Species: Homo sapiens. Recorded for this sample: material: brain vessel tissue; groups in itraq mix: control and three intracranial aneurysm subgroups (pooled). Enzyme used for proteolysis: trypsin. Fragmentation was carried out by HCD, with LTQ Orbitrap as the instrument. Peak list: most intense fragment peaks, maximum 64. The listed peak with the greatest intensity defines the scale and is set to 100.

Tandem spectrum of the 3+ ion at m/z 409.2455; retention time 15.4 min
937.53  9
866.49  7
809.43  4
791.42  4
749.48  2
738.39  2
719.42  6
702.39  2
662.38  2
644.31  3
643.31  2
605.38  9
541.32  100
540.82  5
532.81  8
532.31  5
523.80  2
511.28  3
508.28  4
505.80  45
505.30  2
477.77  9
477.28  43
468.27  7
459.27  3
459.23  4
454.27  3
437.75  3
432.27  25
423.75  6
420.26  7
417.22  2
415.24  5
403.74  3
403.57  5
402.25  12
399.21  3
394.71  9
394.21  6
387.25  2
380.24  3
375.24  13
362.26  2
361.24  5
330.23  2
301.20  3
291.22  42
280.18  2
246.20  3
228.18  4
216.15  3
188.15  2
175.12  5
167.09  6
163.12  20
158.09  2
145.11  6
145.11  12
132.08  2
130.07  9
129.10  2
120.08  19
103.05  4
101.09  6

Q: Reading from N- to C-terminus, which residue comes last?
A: Lysine (K)

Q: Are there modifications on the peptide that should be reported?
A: Yes. Modification list: an iTRAQ 4-plex tag on the N-terminus, an iTRAQ 4-plex tag on K4 and an iTRAQ 4-plex tag on K7.

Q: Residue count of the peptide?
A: Number of residues: 7.

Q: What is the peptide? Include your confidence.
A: (itraq4)-AFNK(itraq4)GEK(itraq4) (0.99)

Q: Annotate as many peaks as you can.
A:
- imm. F, 120.08
- a1, 188.15
- b1, 216.15
- y1, 291.22
- internal K(itraq4)G, 330.23
- y4^2, 375.24
- internal NK(itraq4), 387.25
- y2-H2O, 402.25
- precursor-NH3^3, 403.57
- b5^2, 403.74
- y2, 420.26
- y5-NH3^2, 423.75
- y5^2, 432.27
- y3-H2O, 459.27
- b6^2, 468.27
- y3, 477.28
- y6^2, 505.80
- y4, 749.48